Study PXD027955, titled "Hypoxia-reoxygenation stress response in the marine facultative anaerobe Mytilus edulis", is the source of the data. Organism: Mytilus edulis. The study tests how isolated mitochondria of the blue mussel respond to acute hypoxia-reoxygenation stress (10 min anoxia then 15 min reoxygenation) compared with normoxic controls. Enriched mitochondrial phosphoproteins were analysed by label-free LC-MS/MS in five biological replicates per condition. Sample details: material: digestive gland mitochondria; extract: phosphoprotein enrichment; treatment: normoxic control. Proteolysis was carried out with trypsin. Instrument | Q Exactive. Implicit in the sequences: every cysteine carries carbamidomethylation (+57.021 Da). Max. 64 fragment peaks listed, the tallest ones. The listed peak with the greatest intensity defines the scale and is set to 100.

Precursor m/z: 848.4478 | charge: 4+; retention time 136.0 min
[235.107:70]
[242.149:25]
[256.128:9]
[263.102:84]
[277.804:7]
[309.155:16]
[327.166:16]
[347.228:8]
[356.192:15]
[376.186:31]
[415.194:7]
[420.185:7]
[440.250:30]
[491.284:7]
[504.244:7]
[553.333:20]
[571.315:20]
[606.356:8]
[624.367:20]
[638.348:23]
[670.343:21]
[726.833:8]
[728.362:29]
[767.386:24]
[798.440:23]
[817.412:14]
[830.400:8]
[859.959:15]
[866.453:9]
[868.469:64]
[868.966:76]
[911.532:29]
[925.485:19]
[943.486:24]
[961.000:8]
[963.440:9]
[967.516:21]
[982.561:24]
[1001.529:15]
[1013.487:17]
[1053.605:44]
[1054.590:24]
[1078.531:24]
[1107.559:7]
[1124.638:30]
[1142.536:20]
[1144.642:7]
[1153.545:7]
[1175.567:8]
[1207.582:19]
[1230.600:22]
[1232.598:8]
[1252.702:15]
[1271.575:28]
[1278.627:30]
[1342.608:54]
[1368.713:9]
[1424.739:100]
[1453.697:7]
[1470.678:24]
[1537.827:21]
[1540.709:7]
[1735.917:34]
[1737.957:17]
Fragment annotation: y3 +TVK (347.228), y5 +SH (571.315), y7 +NL (798.440), y8 +L (911.532), y9 +A (982.561), y10 +A (1053.605), y11 +A (1124.638), y12 +Q (1252.702), y14 +GD (1424.739), y15 +I (1537.827), y17 +PT (1735.917), y17^2 (868.469), y18^2 +N (925.485), y19^2 +A (961.000), b2 +DF (263.102), b3 +I (376.186), b4 +Q (504.244), b8 (830.400), b9 +L (943.486), y17-17^2 (859.959), a2 (235.107), internal IQ (242.149), internal PAS (256.128), internal PASA (327.166), internal PASAL (440.250), internal PASALI (553.333), y17^2 13C (868.966)
Rank 1: DFIQPASALIAASNAANPTIGDQAAALNLSHTVK
Assignment confidence: almost certain, 99%
Also possible: none
Modified residues: none; Elemental formula: C148H240N42O49; Calculated monoisotopic mass: 3389.7579 Da; Source protein: TLN (MEDL_3174, A0A8S3Q0V7); Position in protein: 886-919; Order not fixed by the main ion series: D1-F2, P5-A8, I10-A15, P18-T19, G21-D22, N28-L29, S30-H31, T32-K34
Probably co-isolated: NIQAEEM[+15.9949]VEFSSGLK (2+), giving b3 (356.192), y5 (491.284), y6 (638.348), y7 (767.386), y8 (866.453), y9 (1013.487), y10 (1142.536), y11 (1271.575), y12 (1342.608), y13 (1470.678)